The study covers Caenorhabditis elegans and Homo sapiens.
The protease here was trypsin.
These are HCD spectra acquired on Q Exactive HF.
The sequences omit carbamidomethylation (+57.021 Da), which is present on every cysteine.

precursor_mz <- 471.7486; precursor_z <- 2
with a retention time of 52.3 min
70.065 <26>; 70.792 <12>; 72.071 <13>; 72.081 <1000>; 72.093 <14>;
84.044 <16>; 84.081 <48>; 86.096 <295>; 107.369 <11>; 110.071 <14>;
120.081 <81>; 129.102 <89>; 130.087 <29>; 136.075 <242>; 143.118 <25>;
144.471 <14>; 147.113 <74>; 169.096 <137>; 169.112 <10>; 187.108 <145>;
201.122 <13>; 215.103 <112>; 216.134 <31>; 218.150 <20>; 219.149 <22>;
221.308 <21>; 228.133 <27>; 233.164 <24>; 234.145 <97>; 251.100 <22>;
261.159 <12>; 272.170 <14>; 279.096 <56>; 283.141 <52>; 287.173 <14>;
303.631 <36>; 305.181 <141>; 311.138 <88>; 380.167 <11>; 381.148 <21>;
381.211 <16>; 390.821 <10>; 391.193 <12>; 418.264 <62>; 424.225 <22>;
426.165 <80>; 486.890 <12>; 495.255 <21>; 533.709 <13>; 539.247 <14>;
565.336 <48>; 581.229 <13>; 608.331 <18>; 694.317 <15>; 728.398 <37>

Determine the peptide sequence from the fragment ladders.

Given a precursor m/z of 471.7486 and a charge of 2+, the neutral mass equals 941.483 Da.

Stepping through the y ions from the C-terminus, beginning from water plus a proton (19.018):
y1 147.113: +128.095 = K
y2 234.145: +87.032 = S
y3 305.181: +71.036 = A
y4 418.264: +113.083 = L/I
y5 565.336: +147.072 = F
y6 728.398: +163.062 = Y
The gap from the last y ion to the whole peptide (MH+) is 214.09, which corresponds to a mass that would fit D + V

The steps fix [214.09 Da]YFLASK, where a mass stands for residues that they leave open. Mass does not tell L from I, so L stands for either.

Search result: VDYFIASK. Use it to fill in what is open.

- VD: calculated 214.095, observed 214.09
The whole peptide comes to 941.486 Da, against 941.483 measured.

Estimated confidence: 0.99
Ion assignments: 147.11 (y(1)); 234.15 (y(2)); 305.18 (y(3)); 418.26 (y(4)); 565.34 (y(5)); 728.40 (y(6)); 215.10 (b(2)); 129.10 (y(1)-18); 130.09 (y(1)-17); 216.13 (y(2)-18); 287.17 (y(3)-18); 201.12 (y(4)-17(2+)); 187.11 (a(2)); 233.16 (int. FI-28); 251.10 (int. DY-28); 261.16 (int. FI); 279.10 (int. DY); 283.14 (int. YF-28); 311.14 (int. YF); 424.23 (int. YFI); 426.17 (int. DYF); 539.25 (int. DYFI); 72.08 (imm V); 84.08 (imm K-17); 86.10 (imm L/I); 120.08 (imm F); 136.08 (imm Y)
Probably mixed in: AEHDQLLLNYAK, charge 3, m/z 472.25; its peaks: 218.15 (y(2)); 381.21 (y(3)); 495.26 (y(4)); 581.23 (b(5)); 694.32 (b(6))